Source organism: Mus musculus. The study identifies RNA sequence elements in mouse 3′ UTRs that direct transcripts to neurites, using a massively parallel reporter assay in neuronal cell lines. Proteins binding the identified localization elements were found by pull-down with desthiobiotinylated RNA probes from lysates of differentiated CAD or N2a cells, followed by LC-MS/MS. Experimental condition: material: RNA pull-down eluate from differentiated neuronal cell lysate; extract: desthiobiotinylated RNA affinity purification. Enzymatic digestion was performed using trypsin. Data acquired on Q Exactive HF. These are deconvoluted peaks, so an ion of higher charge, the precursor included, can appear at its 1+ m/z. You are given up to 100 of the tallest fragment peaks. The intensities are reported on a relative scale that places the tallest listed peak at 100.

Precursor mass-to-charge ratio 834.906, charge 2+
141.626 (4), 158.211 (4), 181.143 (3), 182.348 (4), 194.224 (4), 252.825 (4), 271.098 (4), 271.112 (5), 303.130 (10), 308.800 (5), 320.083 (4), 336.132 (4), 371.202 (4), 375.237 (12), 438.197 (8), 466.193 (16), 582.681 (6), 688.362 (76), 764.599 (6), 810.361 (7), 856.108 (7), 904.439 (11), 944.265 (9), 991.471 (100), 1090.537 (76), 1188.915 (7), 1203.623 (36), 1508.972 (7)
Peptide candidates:
#1 TSNYLVSTDPTDLSR (very high)
Mods: none
Molecular formula: C70H113N19O28
Monoisotopic mass: 1667.8002 Da
Matched intensity: 78%
Bonds covered: 7 of 14
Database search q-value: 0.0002
Species: Mus musculus
Measured neutral mass: 1667.797 Da
Residues the ladder does not order: T1-N3, T8-D9, P10-D12, L13-R15
Assigned peaks: 375.24 y3, 688.36 y6, 904.44 y8, 991.47 y9, 1090.54 y10, 1203.62 y11, 303.13 b3, 466.19 b4, 438.20 a4